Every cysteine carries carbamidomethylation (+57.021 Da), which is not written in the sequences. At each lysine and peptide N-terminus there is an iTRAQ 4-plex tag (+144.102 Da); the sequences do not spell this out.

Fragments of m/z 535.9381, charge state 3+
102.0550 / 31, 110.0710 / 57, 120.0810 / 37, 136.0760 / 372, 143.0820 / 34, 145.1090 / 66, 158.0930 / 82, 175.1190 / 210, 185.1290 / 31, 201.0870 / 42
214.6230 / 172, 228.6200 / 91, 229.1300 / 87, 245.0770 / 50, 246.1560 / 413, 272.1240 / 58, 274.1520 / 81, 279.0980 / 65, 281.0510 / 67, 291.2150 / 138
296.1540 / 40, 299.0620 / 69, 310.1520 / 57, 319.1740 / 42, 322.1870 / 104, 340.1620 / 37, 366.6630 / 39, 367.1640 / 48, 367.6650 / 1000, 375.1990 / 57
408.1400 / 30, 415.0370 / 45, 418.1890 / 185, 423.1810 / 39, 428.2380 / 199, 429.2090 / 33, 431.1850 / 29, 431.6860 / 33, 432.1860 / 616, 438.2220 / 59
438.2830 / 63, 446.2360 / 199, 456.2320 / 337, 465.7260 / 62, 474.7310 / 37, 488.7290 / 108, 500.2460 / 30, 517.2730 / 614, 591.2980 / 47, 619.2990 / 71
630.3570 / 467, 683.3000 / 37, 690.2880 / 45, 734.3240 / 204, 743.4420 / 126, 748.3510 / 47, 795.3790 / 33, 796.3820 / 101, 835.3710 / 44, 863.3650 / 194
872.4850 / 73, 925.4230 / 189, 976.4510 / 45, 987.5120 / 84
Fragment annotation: 102.0550 (imm E); 110.0710 (imm H); 136.0760 (imm Y); 143.0820 (internal-AA); 145.1090 (whole tag); 158.0930 (y(1)-NH3); 175.1190 (y(1)); 185.1290 (internal-LA); 201.0870 (internal-AE); 228.6200 (b(3)++); 229.1300 (y(2)-NH3); 245.0770 (internal-DE); 246.1560 (y(2)); 272.1240 (internal-AAE); 279.0980 (internal-YD); 310.1520 (b(4)++); 319.1740 (b(2)); 367.6650 (b(5)++); 375.1990 (y(3)); 408.1400 (internal-YDE); 423.1810 (b(6)-H2O++); 428.2380 (a(3)); 429.2090 (y(4)-NH3); 432.1860 (b(6)++); 438.2220 (b(3)-H2O); 446.2360 (y(4)); 456.2320 (b(3)); 488.7290 (b(7)++); 500.2460 (y(5)-NH3); 517.2730 (y(5)); 591.2980 (a(4)); 619.2990 (b(4)); 630.3570 (y(6)); 734.3240 (b(5)); 743.4420 (y(7)); 835.3710 (a(6)); 863.3650 (b(6)); 872.4850 (y(8)); 976.4510 (b(7)); 987.5120 (y(9))
Sequence: SSHYDELLAAEAR - 99%
Precursor mass error: +0.5 ppm
Backbone bonds with an ion: 11 of 12
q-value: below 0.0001
From protein: Staphylococcal nuclease domain-containing protein 1 (Snd1, Q78PY7)
Protein positions: 473-485
Observed mass: 1604.792 Da
Residues the ladder does not order: S1-S2

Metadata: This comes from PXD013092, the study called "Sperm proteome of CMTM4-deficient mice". The sample is from Mus musculus. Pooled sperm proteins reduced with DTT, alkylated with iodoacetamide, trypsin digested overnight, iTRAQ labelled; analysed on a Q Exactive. The sample: material: sperm; itraq mix: Cmtm4 knockout and wild type. Digestion enzyme: trypsin. What were the spectra measured on? Q Exactive.